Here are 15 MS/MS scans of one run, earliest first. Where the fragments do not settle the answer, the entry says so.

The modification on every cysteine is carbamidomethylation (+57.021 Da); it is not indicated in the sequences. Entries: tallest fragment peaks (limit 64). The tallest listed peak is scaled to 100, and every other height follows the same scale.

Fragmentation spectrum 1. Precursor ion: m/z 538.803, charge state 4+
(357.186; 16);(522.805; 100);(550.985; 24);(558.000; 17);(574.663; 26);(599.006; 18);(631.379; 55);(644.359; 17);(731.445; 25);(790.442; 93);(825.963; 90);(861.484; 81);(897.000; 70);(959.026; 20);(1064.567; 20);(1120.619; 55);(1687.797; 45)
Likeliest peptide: M[Oxidation]VIAAAGAVKHEEVVEQVKK (prob. 0.90)
Mods: oxidation on M1
Calculated monoisotopic mass: 2151.1722 Da
Explained intensity: 70%
Bond coverage: 5 of 19
Explained peaks: 522.805: p-64(4+); 790.442: y14(2+); 825.963: y15(2+); 861.484: y16(2+); 897.000: y17(2+); 631.379: y5; 574.663: y16(3+); 550.985: y15(3+)

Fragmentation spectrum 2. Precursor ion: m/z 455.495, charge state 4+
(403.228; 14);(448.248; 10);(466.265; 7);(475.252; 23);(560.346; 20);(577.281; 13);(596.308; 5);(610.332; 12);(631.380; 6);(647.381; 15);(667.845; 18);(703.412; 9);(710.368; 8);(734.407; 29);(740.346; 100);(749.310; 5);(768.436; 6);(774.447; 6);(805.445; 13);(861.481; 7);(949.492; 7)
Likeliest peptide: EAGLKEEIGSASSGIDKK (prob. 0.90)
Mods: none
Calculated monoisotopic mass: 1817.9371 Da
Explained intensity: 68%
Bond coverage: 6 of 17
Explained peaks: 740.346: b7-17; 734.407: y7; 475.252: y10(2+); 560.346: y5; 647.381: y6; 403.228: y8(2+); 805.445: y8; 949.492: y10; 596.308: y12(2+)

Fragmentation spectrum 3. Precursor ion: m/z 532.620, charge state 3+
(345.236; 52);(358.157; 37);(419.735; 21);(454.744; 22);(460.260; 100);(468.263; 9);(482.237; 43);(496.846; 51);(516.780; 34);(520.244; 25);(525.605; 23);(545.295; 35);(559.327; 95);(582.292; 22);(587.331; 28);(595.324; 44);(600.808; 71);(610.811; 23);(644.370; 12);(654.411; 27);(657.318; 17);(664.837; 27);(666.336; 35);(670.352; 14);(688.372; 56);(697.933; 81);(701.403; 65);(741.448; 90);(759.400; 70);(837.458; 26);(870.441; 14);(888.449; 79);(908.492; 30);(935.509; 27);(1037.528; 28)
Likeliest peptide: TKDHIIEAEVDAVR (prob. 0.99)
Mods: none
Calculated monoisotopic mass: 1594.8315 Da
Explained intensity: 43%
Bond coverage: 7 of 13
Explained peaks: 460.260: y4; 559.327: y5; 888.449: y8; 759.400: y7; 688.372: y6; 595.324: b5; 482.237: b4; 908.492: b8; 1037.528: b9; 837.458: b7; 454.744: b8(2+); 870.441: y8-18; 670.352: y6-18

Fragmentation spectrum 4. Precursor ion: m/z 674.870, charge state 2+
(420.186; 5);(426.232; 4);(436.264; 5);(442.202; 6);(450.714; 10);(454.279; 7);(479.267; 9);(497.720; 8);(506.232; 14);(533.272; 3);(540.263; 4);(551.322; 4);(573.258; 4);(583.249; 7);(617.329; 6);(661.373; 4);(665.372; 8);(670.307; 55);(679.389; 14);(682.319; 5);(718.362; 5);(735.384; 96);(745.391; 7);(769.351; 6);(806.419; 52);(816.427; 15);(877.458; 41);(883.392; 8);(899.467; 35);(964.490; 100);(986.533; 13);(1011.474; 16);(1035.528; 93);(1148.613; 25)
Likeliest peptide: VTIASAAPSNVYR (prob. 0.99)
Mods: none
Calculated monoisotopic mass: 1347.7147 Da
Explained intensity: 59%
Bond coverage: 6 of 12
Explained peaks: 964.490: y9; 735.384: y6; 1035.528: y10; 806.419: y7; 877.458: y8; 1148.613: y11; 718.362: y6-17

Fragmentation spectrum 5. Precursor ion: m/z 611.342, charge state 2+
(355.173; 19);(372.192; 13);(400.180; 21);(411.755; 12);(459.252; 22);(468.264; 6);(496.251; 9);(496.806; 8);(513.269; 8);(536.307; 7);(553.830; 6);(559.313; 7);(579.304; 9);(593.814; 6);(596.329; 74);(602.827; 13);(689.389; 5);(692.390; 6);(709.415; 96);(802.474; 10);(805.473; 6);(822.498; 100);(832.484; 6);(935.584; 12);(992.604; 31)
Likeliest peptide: ALNDVLQVHGR (prob. 0.90)
Mods: none
Calculated monoisotopic mass: 1220.6626 Da
Explained intensity: 41%
Bond coverage: 3 of 10
Protein's organism: Arabidopsis thaliana
Explained peaks: 709.415: y6; 596.329: y5; 602.827: p-17(2+); 579.304: y5-17; 513.269: b5; 692.390: y6-17; 468.264: y4

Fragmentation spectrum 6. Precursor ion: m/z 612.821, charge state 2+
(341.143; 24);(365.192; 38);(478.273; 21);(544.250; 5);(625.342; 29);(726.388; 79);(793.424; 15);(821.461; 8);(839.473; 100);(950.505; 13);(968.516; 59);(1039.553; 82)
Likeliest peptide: ANAELTFLSMK (prob. 0.99)
Mods: none
Calculated monoisotopic mass: 1223.6220 Da
Explained intensity: 83%
Bond coverage: 6 of 10
Explained peaks: 839.473: y7; 1039.553: y9; 726.388: y6; 968.516: y8; 625.342: y5; 478.273: y4; 950.505: y8-18; 821.461: y7-18

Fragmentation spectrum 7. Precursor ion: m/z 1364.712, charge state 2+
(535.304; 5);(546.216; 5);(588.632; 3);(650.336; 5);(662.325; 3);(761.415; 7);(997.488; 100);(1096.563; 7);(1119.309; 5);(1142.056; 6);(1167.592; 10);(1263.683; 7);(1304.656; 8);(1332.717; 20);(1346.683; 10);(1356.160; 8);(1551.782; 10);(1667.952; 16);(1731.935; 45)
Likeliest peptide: VISKPLTM[Oxidation]GSFGDVLAVPSYDTISSK (prob. 0.60)
Explained peaks: 997.488: y9; 1731.935: b17; 1332.717: p-64(2+); 1551.782: y15; 1167.592: y11; 1096.563: y10; 1142.056: y22-18(2+); 535.304: y5; 650.336: y6

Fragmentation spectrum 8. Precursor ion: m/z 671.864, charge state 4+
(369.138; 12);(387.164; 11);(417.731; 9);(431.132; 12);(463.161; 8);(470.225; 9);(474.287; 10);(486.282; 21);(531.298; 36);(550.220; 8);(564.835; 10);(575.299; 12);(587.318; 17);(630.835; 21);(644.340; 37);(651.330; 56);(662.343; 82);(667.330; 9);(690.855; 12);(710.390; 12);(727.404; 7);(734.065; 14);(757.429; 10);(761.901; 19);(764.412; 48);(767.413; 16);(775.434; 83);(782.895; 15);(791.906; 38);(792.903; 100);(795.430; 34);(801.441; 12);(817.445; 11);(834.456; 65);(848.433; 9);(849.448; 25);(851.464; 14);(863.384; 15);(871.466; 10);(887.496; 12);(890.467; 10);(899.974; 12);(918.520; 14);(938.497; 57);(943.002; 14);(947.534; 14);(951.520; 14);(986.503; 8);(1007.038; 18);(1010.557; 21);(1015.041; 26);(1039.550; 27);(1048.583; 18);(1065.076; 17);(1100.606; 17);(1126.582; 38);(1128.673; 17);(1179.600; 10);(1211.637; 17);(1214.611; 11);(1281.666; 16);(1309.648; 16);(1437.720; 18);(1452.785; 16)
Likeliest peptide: NPATTAVQQAIHGLAYTIYGKPDVR (prob. 0.90)
Mods: none
Calculated monoisotopic mass: 2683.4082 Da
Explained intensity: 22%
Bond coverage: 11 of 24
Explained peaks: 834.456: y7; 795.430: y14(2+); 1048.583: y9; 1007.038: y18-17(2+); 1211.637: y10; 1065.076: y19(2+); 1100.606: y20(2+); 1452.785: y13; 951.520: y17(2+); 947.534: y8; 943.002: y17-17(2+); 734.065: y20(3+); 801.441: y22(3+); 710.390: y19(3+); 887.496: y16(2+); 1214.611: b12-18; 417.731: y7(2+)

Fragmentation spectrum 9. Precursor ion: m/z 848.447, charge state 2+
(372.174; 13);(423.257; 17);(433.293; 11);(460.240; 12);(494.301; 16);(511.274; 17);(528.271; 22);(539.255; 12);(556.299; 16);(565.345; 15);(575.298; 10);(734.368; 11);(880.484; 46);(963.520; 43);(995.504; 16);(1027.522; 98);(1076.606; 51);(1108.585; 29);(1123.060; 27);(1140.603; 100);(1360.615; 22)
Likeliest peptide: LAANWIM[Oxidation]SDIAAYLK (prob. 0.90)
Mods: oxidation on M7
Calculated monoisotopic mass: 1694.8702 Da
Explained intensity: 66%
Bond coverage: 6 of 14
Protein's organism: Arabidopsis thaliana
Explained peaks: 1140.603: y10; 1027.522: y9; 1076.606: y10-64; 880.484: y8; 963.520: y9-64; 423.257: y3; 556.299: b5; 494.301: y4; 565.345: y5

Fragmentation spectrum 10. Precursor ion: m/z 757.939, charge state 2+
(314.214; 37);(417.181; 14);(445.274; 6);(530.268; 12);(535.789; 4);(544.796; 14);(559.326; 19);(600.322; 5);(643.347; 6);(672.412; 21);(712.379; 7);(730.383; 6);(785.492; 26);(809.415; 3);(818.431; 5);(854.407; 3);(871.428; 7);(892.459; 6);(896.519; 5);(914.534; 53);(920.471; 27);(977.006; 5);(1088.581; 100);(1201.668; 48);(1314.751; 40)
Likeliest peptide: SLIMLPSTIGNLQK (prob. 0.80) / SLILMPSTIGNLQK (prob. 0.10)
Two adjacent residues could be the other way round.
Explained peaks (top candidate): 1201.668: y11; 1314.751: y12; 672.412: y6; 559.326: y5

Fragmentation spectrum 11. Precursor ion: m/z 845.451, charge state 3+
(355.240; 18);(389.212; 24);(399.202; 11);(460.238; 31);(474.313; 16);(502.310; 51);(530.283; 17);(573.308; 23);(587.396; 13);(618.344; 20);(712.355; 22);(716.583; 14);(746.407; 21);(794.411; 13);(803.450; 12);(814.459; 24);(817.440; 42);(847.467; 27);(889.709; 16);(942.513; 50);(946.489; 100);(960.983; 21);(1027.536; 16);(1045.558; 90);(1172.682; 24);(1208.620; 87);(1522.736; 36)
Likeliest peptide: FAIGLLPAMVGGQAYVEAQDGLSVK (prob. 0.90)
Mods: none
Calculated monoisotopic mass: 2533.3250 Da
Explained intensity: 56%
Bond coverage: 8 of 24
Explained peaks: 946.489: y9; 1045.558: y10; 1208.620: y11; 502.310: b5; 817.440: y8; 389.212: b4; 746.407: y7; 618.344: y6; 474.313: a5; 1027.536: y10-18

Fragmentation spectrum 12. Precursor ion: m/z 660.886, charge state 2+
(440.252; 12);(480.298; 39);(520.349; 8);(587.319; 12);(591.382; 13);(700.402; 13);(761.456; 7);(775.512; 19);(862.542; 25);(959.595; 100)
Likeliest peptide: DFVPSALAFLLK (prob. 0.90)
Mods: none
Calculated monoisotopic mass: 1319.7489 Da
Explained intensity: 92%
Bond coverage: 5 of 11
Explained peaks: 959.595: y9; 480.298: y9(2+); 862.542: y8; 775.512: y7; 591.382: y5; 587.319: int PSALAF; 440.252: int PSALA; 520.349: y4

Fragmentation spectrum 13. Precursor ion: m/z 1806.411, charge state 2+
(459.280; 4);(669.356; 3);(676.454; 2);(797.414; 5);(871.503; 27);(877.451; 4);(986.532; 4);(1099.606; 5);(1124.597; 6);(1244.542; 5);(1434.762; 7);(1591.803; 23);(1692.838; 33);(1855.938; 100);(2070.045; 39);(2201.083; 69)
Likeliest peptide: QSQSAPLTVEEQIMTIYTGTNGYLDGLEIGQVR (prob. 0.90)
Mods: none
Calculated monoisotopic mass: 3610.7825 Da
Explained intensity: 89%
Bond coverage: 8 of 32
Protein's organism: Arabidopsis thaliana
Explained peaks: 1855.938: y17; 2201.083: y20; 2070.045: y19; 1692.838: y16; 871.503: y8; 1591.803: y15; 1099.606: y10; 986.532: y9

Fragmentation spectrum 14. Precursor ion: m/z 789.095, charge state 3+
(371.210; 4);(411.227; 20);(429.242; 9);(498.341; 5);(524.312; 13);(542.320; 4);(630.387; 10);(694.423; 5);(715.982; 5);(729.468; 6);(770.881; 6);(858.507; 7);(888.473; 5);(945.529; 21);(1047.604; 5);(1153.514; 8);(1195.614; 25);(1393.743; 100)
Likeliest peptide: DVLTILGLM[Oxidation]PTSYSEVLEQLK (prob. 0.45) / DVLTIIGLM[Oxidation]PTSYSEVLEQLK (prob. 0.45)
These differ only by I and L, which have the same mass.
Explained peaks (top candidate): 1393.743: y12; 1195.614: y10; 945.529: y8; 411.227: b4-18; 524.312: b5-18; 630.387: y5; 429.242: b4; 858.507: y7; 729.468: y6; 770.881: y13(2+); 694.423: b7-18; 542.320: b5

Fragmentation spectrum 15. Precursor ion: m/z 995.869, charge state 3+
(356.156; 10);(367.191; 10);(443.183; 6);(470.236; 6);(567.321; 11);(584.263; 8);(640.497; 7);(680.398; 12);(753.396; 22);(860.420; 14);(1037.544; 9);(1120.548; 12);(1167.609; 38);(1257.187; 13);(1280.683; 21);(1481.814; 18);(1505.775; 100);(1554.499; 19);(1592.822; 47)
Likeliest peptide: VAGDGILM[Oxidation]SPPLIISPEEIDELISIYGK (prob. 0.90)
Mods: oxidation on M8
Calculated monoisotopic mass: 2984.5668 Da
Explained intensity: 74%
Bond coverage: 9 of 27
Explained peaks: 1505.775: y13; 1592.822: y14; 1167.609: b12; 753.396: y13(2+); 1280.683: b13; 860.420: b9; 680.398: y6; 567.321: y5; 367.191: y3; 1037.544: y9

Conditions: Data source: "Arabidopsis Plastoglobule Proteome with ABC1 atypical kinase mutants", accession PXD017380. The sample under study is from Arabidopsis thaliana. Sample conditions: strain: Col-0; time: 2.5 weeks growth; medium: soil, 16 hour photoperiod. Protease for the digest: trypsin. Measurements were performed with Q Exactive as the instrument.